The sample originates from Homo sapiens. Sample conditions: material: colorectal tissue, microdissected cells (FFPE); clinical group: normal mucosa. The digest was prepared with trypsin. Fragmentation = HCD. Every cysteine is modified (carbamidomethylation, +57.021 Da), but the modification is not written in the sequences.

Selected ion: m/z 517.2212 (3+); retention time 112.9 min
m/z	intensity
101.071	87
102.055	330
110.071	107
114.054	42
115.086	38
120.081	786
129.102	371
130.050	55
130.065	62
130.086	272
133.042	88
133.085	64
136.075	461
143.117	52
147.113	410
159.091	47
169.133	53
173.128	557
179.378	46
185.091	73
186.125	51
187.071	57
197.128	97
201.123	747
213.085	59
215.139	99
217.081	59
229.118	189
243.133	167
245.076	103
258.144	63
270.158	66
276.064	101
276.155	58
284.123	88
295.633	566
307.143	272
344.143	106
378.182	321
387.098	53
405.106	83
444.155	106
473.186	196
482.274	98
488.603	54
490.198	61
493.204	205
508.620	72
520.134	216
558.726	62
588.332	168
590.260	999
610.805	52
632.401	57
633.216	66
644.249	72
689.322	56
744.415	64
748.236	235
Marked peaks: 147.113 -> y1 +K; 307.143 -> y2 +C; 378.182 -> y3 +A; 493.204 -> y4 +D; 590.260 -> y5 +P; 295.633 -> y5^2; 689.322 -> y6 +V; 229.118 -> b2 +DI; 344.143 -> b3 +D; 473.186 -> b4 +E; 633.216 -> b5 +C; 748.236 -> b6 +D; 129.102 -> y1-H2O; 130.086 -> y1-NH3; 201.123 -> a2; 169.133 -> int VP-CO; 185.091 -> int PD-CO; 187.071 -> int DA; 197.128 -> int VP; 213.085 -> int PD; 217.081 -> int DE-CO; 245.076 -> int DE; 276.064 -> int CD; 284.123 -> int PDA; 387.098 -> int DEC-H2O; 405.106 -> int DEC; 444.155 -> int PDAC; 520.134 -> int DECD; 102.055 -> imm(E); 133.042 -> imm(C(cam))
Ranked matches:
  DIDECDIVPDACK, firm, 99%
Mods: only the fixed ones
Chemical formula: C62H100N16O26S2
Theoretical neutral mass: 1548.6436 Da
Share of listed intensity explained: 64%
Backbone bonds with an ion: 11 of 12
Measured neutral mass: 1548.642 Da
Residues whose order the peaks leave open: D1-I2